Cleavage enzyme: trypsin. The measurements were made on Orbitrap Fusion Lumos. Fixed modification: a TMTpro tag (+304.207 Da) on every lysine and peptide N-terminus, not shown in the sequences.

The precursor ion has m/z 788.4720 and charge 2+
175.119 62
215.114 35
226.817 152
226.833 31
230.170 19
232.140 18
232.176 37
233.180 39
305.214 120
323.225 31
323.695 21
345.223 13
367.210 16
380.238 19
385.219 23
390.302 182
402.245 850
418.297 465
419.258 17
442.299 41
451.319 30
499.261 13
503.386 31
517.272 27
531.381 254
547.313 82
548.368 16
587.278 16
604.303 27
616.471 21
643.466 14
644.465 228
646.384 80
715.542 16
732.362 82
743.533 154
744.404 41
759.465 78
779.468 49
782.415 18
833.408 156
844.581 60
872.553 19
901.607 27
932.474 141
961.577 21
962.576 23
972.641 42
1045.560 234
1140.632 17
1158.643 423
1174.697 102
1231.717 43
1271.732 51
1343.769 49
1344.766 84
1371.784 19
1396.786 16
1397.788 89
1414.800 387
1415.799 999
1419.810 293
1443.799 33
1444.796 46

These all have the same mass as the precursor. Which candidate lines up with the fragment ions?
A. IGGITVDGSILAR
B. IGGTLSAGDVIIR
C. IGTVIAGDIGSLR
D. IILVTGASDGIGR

D (IILVTGASDGIGR).

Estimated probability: 99%
Annotated peaks: 402.245 y4 | 418.297 b1 | 1158.643 y12 | 531.381 b2 | 1045.560 y11 | 644.465 b3 | 390.302 a1 | 833.408 y9 | 743.533 b4 | 932.474 y10 | 305.214 tag ion | 1174.697 b9 | 732.362 y8 | 175.119 y1 | 844.581 b5 | 779.468 prec-H2O(2+) | 1231.717 b10 | 972.641 b7 | 215.114 y2-NH3 | 503.386 a2 | 604.303 y6 | 901.607 b6 | 517.272 y5 | 385.219 y4-NH3 | 616.471 a3 | 232.140 y2 | 1140.632 y12-H2O | 715.542 a4 | 587.278 y6-NH3 | 345.223 y3 | 499.261 y5-H2O